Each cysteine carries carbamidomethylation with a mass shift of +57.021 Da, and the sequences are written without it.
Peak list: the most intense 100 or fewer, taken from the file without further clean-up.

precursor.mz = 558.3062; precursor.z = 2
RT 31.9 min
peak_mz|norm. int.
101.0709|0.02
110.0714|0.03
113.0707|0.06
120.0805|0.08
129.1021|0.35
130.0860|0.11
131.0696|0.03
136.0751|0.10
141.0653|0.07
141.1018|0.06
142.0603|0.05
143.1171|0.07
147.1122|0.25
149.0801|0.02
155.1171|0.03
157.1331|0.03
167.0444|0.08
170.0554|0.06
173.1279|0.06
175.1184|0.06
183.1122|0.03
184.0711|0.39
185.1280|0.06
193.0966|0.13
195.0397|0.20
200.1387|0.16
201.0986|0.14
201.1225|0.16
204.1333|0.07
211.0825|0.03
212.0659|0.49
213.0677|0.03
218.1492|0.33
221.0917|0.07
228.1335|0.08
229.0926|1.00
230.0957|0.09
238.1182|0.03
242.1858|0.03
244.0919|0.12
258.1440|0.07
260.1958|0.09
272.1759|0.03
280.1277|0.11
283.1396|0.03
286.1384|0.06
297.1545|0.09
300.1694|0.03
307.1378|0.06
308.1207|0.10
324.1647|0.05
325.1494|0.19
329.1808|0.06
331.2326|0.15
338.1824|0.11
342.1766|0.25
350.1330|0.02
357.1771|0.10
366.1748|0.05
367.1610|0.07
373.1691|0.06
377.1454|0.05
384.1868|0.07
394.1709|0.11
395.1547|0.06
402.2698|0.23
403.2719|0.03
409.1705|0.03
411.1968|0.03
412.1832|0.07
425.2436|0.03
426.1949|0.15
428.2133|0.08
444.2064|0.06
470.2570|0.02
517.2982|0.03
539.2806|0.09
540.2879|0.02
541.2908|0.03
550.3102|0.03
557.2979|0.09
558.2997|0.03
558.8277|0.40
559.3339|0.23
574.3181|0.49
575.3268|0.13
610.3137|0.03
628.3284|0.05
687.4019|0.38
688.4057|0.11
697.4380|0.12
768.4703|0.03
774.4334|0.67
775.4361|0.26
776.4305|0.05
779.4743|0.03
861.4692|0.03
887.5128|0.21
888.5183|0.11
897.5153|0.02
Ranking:
- NNLSLGDALAK (0.99)
Precursor error: -0.3 ppm | Share of listed intensity explained: 60% | Protein: Patatin-like phospholipase domain-containing protein 2 (PNPLA2, Q96AD5) | Position in protein: 425-435 | Organism: Homo sapiens | Order not shown by the fragments: none
Interpreted peaks: 147.1122 y1 | 218.1492 y2 | 331.2326 y3 | 402.2698 y4 | 517.2982 y5 | 574.3181 y6 | 687.4019 y7 | 774.4334 y8 | 887.5128 y9 | 229.0926 b2 | 342.1766 b3 | 129.1021 y1-H2O | 130.0860 y1-NH3 | 200.1387 y2-H2O | 201.1225 y2-NH3 | 211.0825 b2-H2O | 212.0659 b2-NH3 | 324.1647 b3-H2O | 325.1494 b3-NH3 | 411.1968 b4-H2O | 412.1832 b4-NH3 | 201.0986 a2 | 157.1331 int AL-CO | 185.1280 int AL | 228.1335 int NL | 244.0919 int GDA | 258.1440 int SLG | 286.1384 int LGD | 357.1771 int LGDA | 373.1691 int SLGD | 213.0677 b2-NH3 13C | 230.0957 b2 13C | 403.2719 y4 13C | 575.3268 y6 13C | 688.4057 y7 13C | 775.4361 y8 13C | 888.5183 y9 13C

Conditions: Species of origin: Homo sapiens. Recorded for this sample: run type: fraction series; strain: MHCC97H; material: cells; health: hepatocellular carcinoma; method: Q Exactive, data-dependent LC-MS/MS. Note that fragmentation was by HCD.